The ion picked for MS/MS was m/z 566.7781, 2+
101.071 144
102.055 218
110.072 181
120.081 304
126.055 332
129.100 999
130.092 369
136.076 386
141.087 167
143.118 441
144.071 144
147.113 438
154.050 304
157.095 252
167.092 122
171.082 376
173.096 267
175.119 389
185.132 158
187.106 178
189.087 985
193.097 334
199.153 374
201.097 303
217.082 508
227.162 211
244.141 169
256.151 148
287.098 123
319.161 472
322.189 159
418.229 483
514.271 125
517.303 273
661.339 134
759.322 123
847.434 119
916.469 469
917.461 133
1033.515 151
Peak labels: 102.055: imm E | 147.113: y(1) | 189.087: a(2) | 217.082: b(2) | 287.098: internal-GDN | 319.161: y(3) | 418.229: y(4) | 517.303: y(5) | 916.469: y(9)
Peptide: SEGDNIVVGDK, confident, 99%
Mods: none; Molecular formula: C46H77N13O20; Theoretical neutral mass: 1131.5408 Da; Share of listed intensity explained: 33%; Bond coverage: 5 of 10; Protein: Inositol 1,4,5-trisphosphate-gated calcium channel ITPR2 (ITPR2, Q14571); Location: 171-181; Protein's organism: Homo sapiens; Measured neutral mass: 1131.542 Da; Order taken from the database: S1-E2, G3-I6, G9-D10

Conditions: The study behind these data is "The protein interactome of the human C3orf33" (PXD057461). The sample was taken from Homo sapiens. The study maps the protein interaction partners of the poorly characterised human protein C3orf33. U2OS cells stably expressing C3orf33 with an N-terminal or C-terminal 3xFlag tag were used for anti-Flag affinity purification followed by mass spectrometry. RIPA/IP buffer lysis, anti-Flag M2 magnetic bead pull-down, 3xFlag peptide elution, reduction, alkylation, trypsin digestion, C18 desalting; LC-MS/MS on Q Exactive. Recorded for this sample: strain: U2OS; material: cells; genotype: stable expression of 3xFlag-tagged C3orf33; treatment: anti-Flag affinity purification; medium: DMEM high glucose with 10% FBS; extract: anti-Flag bead eluate (3xFlag peptide competition). Protease: trypsin. The experiment used Q Exactive as its mass spectrometer.